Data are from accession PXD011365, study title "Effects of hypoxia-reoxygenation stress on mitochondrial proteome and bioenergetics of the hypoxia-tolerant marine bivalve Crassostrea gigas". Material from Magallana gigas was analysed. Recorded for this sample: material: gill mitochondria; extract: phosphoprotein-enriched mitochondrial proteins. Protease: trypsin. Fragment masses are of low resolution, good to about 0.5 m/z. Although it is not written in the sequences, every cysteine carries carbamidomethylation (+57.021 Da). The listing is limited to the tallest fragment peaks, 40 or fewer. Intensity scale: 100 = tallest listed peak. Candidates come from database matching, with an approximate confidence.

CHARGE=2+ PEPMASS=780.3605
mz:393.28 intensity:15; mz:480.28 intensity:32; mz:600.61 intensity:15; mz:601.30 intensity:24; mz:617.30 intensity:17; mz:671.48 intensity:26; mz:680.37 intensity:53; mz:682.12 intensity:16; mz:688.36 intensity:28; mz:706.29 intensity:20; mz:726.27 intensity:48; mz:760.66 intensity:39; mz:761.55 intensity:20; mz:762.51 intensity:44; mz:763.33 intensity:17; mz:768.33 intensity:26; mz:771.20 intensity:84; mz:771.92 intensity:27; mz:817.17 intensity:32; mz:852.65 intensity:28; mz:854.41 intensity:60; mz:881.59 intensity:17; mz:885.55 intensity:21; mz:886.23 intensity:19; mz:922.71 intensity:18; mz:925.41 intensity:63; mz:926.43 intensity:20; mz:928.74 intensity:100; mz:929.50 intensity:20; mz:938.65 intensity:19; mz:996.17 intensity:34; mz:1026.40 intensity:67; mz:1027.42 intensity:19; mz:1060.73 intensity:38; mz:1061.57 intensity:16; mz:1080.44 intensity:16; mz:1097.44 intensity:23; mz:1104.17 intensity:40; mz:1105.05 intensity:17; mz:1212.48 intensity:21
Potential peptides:
1. SLFDATAQDMSAFR, probability 99%
PTMs: none
Theoretical neutral mass: 1558.7086 Da
Explained intensity: 47%
Backbone bonds with an ion: 9 of 13
Precursor neutral mass: 1558.706 Da
Order not fixed by the main ion series: S1-L2, D9-M10, A12-R14
Fragment assignments:
| m/z | ion |
|---|---|
| 393.28 | y3 |
| 480.28 | y4 |
| 726.27 | y6 |
| 854.41 | y7 |
| 925.41 | y8 |
| 1026.40 | y9 |
| 1097.44 | y10 |
| 1212.48 | y11 |
| 680.37 | y12 2+ |
| 706.29 | b7 |
| 1080.44 | b10 |
| 617.30 | b6-H2O |
| 688.36 | b7-H2O |
| 771.20 | precursor-H2O 2+ |
| 926.43 | y8 isotope |
| 1027.42 | y9 isotope |